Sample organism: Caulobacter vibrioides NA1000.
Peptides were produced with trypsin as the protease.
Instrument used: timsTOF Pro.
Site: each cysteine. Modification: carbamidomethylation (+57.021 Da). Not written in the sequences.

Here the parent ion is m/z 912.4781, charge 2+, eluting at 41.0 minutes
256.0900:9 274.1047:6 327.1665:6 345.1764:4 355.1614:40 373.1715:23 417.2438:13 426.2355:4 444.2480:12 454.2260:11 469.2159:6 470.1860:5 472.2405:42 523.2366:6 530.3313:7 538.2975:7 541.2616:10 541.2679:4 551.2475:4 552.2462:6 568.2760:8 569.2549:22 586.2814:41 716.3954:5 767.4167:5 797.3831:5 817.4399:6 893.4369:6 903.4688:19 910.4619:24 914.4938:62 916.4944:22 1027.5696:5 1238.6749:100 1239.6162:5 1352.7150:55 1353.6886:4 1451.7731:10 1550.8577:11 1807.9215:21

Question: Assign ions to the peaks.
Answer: y3 at 417.2438, y4 at 530.3313, y6 at 716.3954, y7 at 817.4399, y8 at 914.4938, y9 at 1027.5696, y11 at 1238.6749, y12 at 1352.7150, y13 at 1451.7731, y14 at 1550.8577, b3 at 274.1047, b4 at 373.1715, b5 at 472.2405, b6 at 586.2814, b8 at 797.3831, b9 at 910.4619, y14-17(2+) at 767.4167, b3-18 at 256.0900, b4-18 at 355.1614, b5-18 at 454.2260, b6-18 at 568.2760, b6-17 at 569.2549, b9-17 at 893.4369, a4 at 345.1764, a5 at 444.2480, parent-18(2+) at 903.4688, internal-NLPT at 426.2355

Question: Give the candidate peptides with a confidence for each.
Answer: DASVVNPNLPTGEIEIR
Estimated probability: 99%